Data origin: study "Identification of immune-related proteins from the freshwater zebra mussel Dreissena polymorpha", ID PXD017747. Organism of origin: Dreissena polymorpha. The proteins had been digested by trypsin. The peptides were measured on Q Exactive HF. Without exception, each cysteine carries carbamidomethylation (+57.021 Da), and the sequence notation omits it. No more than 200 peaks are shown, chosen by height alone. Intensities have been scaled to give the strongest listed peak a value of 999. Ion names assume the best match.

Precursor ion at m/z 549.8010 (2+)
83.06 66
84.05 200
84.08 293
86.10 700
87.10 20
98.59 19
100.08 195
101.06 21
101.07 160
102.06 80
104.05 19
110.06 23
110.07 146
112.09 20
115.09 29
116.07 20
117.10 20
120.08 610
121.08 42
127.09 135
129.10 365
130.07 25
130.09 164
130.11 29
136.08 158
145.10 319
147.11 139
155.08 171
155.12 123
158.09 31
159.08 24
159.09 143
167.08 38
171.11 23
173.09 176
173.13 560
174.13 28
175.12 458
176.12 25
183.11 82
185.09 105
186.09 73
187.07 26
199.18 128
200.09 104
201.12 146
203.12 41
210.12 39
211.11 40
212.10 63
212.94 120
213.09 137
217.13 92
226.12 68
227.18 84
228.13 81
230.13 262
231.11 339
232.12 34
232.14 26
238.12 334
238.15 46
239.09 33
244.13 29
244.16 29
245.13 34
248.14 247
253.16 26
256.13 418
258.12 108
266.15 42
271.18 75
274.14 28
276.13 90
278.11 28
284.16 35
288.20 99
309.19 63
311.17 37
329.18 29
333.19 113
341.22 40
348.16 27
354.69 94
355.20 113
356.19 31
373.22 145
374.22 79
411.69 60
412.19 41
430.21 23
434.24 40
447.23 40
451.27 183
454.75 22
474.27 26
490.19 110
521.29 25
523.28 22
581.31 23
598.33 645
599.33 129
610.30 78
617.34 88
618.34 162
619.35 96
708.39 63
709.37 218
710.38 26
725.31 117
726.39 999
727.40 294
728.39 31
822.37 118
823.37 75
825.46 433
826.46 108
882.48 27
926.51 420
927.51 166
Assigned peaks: y1 +R 175.12, y2 +L 288.20, y3 +Y 451.27, y4 +F 598.33, y5 +Q 726.39, y6 +V 825.46, y7 +T 926.51, b2 +AT 173.09, b3 +T 274.14, y1-17 158.09, y2-17 271.18, y3-17 434.24, y4-17 581.31, y5-17 709.37, y7-18(2+) 454.75, b2-18 155.08, b3-18 256.13, b4-18 355.20, a2 145.10, int TV-28 173.13, int TV-18 183.11, int TV 201.12, int VQ 228.13, int QF-28 248.14, int QF 276.13, int TVQ 329.18, immonium Q-17 84.05, immonium L/I 86.10, immonium Q 101.07, immonium R-17 112.09, immonium F 120.08, immonium Y 136.08, immonium L/I+i 87.10, immonium F+i 121.08, int TV-28+i 174.13, y1+i 176.12, y4+i 599.33, y5+i 727.40, y6+i 826.46, y7+i 927.51
Peptide: ATTVQFYLR (very strong, 99%)
Mods: none | Formula: C51H79N13O14 | Monoisotopic mass: 1097.5869 Da | Error: +0.5 ppm | Intensity explained: 57% | Cleavages seen: 7 of 8 | Protein: Reelin (DPMN_131701, A0A9D4FR46) | Order taken from the database: A1-T2